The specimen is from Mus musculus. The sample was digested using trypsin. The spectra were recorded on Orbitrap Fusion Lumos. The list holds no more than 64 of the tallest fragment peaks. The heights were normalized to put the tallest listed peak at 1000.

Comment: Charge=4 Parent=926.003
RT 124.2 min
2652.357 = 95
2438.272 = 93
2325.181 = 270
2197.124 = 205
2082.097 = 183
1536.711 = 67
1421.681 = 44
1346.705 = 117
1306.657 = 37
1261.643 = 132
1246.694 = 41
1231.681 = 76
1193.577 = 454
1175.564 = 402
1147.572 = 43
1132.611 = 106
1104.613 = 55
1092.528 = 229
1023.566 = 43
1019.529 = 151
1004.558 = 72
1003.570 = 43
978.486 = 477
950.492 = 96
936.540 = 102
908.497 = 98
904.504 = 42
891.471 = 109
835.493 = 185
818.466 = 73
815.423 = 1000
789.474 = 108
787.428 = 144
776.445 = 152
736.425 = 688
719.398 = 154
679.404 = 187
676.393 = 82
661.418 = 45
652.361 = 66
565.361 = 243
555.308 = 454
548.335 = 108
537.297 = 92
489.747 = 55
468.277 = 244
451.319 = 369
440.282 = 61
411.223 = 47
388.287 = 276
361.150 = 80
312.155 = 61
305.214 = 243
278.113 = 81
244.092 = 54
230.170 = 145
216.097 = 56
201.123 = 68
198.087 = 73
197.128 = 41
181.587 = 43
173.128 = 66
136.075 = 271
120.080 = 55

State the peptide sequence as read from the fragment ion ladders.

The precursor ion at m/z 926.003 carries charge 4+, so its neutral mass is 3699.983 Da.

y ladder, read from the C-terminal end, beginning with water plus a proton (19.018):
y1 451.319: +432.301 = K(+304.21)
y2 565.361: +114.042 = N
y3 679.404: +114.043 = N
y4 736.425: +57.021 = G
y5 835.493: +99.068 = V
y6 936.540: +101.047 = T
Beyond the last y ion, up to the whole peptide (MH+): 2764.45 = a gap, left open

We read the b series from the N-terminus, starting from a proton (1.007):
b1 468.277: +467.270 = Y with the terminal +304.21
b2 555.308: +87.031 = S
b3 652.361: +97.053 = P
b4 815.423: +163.062 = Y
b5 978.486: +163.063 = Y
b6 1092.528: +114.042 = N
b7 1193.577: +101.049 = T
b8 1306.657: +113.080 = L/I
b9 1421.681: +115.024 = D
b10 1536.711: +115.030 = D
b12 2082.097: +545.386 = a gap that fits K(+304.21) + L/I (order open)
b13 2197.124: +115.027 = D
b14 2325.181: +128.057 = Q
b15 2438.272: +113.091 = L/I
b17 2652.357: +214.085 = a gap that fits D + V (order open)

From b 2652.357, y 936.540 and the neutral mass: 113.10 = L/I

The steps fix (tmtpro)-YSPYYNTLDD[545.386]DQL[214.085]LTVGNNK(tmtpro), where a mass stands for residues that they leave open. Any L could be I.

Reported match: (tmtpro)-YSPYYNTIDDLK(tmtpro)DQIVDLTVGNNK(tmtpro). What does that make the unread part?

Gap 545.386 -> LK(tmtpro) (545.386)
Gap 214.085 -> VD (214.095)
Total: 3699.982 Da calculated, 3699.983 Da from the precursor.

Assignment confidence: 0.99
Assigned peaks: Imm-Y at 136.075; int. TV-CO at 173.128; int. NT-H2O at 198.087; int. TV at 201.123; int. NT at 216.097; int. DQ at 244.092; int. YN at 278.113; tag ion at 305.214; a(1) at 440.282; y(1) at 451.319; b(1) at 468.277; b(2)-H2O at 537.297; y(2)-NH3 at 548.335; b(2) at 555.308; y(2) at 565.361; b(3) at 652.361; int. DLK(tmtpro) at 661.418; int. K(tmtpro)DQ at 676.393; y(3) at 679.404; y(4)-NH3 at 719.398; y(4) at 736.425; int. DDLK(tmtpro) at 776.445; a(4) at 787.428; int. LK(tmtpro)DQ at 789.474; b(4) at 815.423; y(5)-NH3 at 818.466; y(5) at 835.493; y(19)+++ at 908.497; y(6) at 936.540; a(5) at 950.492; b(5) at 978.486; b(6) at 1092.528; b(7)-H2O at 1175.564; b(7) at 1193.577; y(9)-NH3 at 1246.694; b(8) at 1306.657; b(9) at 1421.681; b(10) at 1536.711; b(12) at 2082.097; b(13) at 2197.124; b(14) at 2325.181; b(15) at 2438.272; b(17) at 2652.357